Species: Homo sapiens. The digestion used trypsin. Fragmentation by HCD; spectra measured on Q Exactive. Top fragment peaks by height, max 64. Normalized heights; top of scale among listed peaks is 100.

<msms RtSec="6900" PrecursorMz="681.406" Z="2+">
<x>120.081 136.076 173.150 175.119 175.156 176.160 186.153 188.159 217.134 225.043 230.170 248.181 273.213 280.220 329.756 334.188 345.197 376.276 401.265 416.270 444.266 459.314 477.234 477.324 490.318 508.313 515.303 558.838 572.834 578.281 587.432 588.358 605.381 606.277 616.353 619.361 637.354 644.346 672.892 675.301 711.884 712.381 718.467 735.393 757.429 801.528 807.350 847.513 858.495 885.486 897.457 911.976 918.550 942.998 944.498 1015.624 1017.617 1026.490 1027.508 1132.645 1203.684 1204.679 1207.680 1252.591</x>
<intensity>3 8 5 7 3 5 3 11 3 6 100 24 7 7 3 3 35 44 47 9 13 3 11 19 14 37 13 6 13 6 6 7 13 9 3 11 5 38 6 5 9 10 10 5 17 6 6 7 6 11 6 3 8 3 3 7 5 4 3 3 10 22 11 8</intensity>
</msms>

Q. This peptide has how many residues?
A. 8 amino acid residues.

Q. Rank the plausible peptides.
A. (tmt)-DVAEIQTK(tmt)
Estimated confidence: almost certain

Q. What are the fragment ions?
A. 230.170 -> intact tag, 345.197 -> b1, 376.276 -> y1, 416.270 -> a2, 444.266 -> b2, 459.314 -> y2-18, 477.324 -> y2, 515.303 -> b3, 588.358 -> y3-17, 605.381 -> y3, 616.353 -> a4, 644.346 -> b4, 672.892 -> parent-17^2, 718.467 -> y4, 757.429 -> b5, 847.513 -> y5, 885.486 -> b6, 918.550 -> y6, 1017.617 -> y7
Likely co-fragmented peptide: (tmt)-K(tmt)VDVDEYDENK(tmt), 3+, precursor 681.04. Ions: 490.318 -> y2, 619.361 -> y3, 801.528 -> b3, 897.457 -> y5, 1015.624 -> b5, 1026.490 -> y6